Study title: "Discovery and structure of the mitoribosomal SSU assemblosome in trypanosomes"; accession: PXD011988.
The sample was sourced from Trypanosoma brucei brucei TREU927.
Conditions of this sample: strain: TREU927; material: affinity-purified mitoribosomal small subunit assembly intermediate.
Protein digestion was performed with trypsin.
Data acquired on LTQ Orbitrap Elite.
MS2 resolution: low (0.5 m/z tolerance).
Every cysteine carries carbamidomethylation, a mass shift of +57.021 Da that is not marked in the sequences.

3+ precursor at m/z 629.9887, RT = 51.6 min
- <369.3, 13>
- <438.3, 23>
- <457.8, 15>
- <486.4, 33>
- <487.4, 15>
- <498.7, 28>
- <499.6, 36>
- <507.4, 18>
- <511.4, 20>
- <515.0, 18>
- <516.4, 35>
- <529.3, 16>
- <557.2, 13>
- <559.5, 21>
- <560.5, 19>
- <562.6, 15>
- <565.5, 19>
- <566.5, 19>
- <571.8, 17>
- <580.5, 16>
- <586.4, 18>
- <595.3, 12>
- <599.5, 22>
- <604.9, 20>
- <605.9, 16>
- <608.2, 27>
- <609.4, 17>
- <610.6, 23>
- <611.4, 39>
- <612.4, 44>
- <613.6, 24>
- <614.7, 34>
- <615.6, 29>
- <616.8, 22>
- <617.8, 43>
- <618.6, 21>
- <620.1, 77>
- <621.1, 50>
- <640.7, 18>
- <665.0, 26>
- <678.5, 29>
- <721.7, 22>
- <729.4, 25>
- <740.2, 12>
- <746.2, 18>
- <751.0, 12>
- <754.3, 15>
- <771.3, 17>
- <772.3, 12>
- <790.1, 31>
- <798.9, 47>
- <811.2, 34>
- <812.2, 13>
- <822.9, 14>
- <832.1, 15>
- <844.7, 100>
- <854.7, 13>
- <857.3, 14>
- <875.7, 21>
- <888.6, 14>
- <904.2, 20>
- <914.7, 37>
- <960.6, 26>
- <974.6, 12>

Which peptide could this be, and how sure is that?
TVFVLGEEVGQYQGAYK, probability 0.99

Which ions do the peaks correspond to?
438.3: y(4) | 457.8: y(8) 2+ | 507.4: y(9) 2+ or b(10)-H2O 2+ | 516.4: b(10) 2+ | 580.5: b(11) 2+ | 599.5: b(6)-H2O | 665.0: y(12) 2+ | 721.7: y(13) 2+ | 729.4: y(6) | 771.3: y(14) 2+ | 790.1: b(15) 2+ | 844.7: y(15) 2+ | 875.7: b(8) | 914.7: y(8) | 974.6: b(9)

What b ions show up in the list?
b8, b9, b10, b11 and b15.

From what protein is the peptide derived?
Pyruvate dehydrogenase E1 component subunit beta (Tb03.30P12.440, Q57ZD2), residues 42 to 58.